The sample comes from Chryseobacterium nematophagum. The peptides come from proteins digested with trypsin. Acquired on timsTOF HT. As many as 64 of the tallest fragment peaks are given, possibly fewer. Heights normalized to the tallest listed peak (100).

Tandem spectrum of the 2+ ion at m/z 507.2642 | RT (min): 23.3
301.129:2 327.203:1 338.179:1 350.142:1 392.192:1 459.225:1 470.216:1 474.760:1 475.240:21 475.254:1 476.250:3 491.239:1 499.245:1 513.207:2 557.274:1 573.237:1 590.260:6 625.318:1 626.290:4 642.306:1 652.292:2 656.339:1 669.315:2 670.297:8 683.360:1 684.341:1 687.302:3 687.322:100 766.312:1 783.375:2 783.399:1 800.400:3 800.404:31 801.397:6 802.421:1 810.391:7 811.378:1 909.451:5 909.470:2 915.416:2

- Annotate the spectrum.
  y2 +YR at 338.179; y3 +H at 475.240; y4 +D at 590.260; y5 +P at 687.322; y6 +I at 800.404; b3 +NVI at 327.203; y4-NH3 at 573.237; y5-H2O at 669.315; y5-NH3 at 670.297; y6-NH3 at 783.375; y6-NH3++ at 392.192; int(HY) at 301.129; int(PDHY) at 513.207

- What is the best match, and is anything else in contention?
  1. NVIPDHYR: 0.99

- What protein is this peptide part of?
  SusC/RagA family TonB-linked outer membrane protein (D1632_13015, A0A3M7L928), residues 484 to 491.

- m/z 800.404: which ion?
  The signal at m/z 800.404 is annotated y6: the last 6 residues (IPDHYR), charge 1+.

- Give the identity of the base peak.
  mz=687.322; ion=y5; description=the last 5 residues (PDHYR), charge 1+